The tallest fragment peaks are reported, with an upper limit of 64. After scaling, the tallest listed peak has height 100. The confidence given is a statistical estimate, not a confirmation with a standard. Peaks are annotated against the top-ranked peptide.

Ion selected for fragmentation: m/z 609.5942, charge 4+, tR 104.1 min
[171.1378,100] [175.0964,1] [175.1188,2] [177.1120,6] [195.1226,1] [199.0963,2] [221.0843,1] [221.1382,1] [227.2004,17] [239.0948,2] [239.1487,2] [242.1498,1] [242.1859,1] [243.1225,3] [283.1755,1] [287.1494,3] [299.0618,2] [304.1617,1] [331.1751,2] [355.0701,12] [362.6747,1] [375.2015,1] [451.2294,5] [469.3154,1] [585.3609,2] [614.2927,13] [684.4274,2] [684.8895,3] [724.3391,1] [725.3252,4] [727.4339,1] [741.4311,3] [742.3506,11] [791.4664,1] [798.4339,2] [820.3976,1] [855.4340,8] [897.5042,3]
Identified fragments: y1 at 175.1188; b2 at 242.1859; y2 at 304.1617; y5-H2O(2+) at 362.6747; y3 at 451.2294; y4 at 614.2927; b12(2+) at 684.8895; y5-H2O at 724.3391; y5-NH3 at 725.3252; b13(2+) at 741.4311; y5 at 742.3506; b7 at 798.4339; y6 at 855.4340; b8 at 897.5042
Proposed peptide: LKDEVNVVKTIELVLQYFER (confidence 0.99)
PTMs: none; Monoisotopic mass: 2434.3472 Da; Matched intensity: 26%; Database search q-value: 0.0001; Source protein: Eukaryotic translation initiation factor 3 subunit C (eIF3c, A1ZAX1); Neutral mass: 2434.348 Da; Residues whose order the peaks leave open: L1-K2, D3-V7, K9-E12

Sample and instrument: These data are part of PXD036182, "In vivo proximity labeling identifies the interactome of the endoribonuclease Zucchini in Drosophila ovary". The sample was sourced from Drosophila melanogaster. Experimental condition: material: ovary; genotype: transgenic Zucchini-TurboID; treatment: bait: Zucchini-TurboID; extract: streptavidin-enriched biotinylated peptides. The peptides come from proteins digested with trypsin. Spectra from Orbitrap Eclipse, fragmentation method HCD.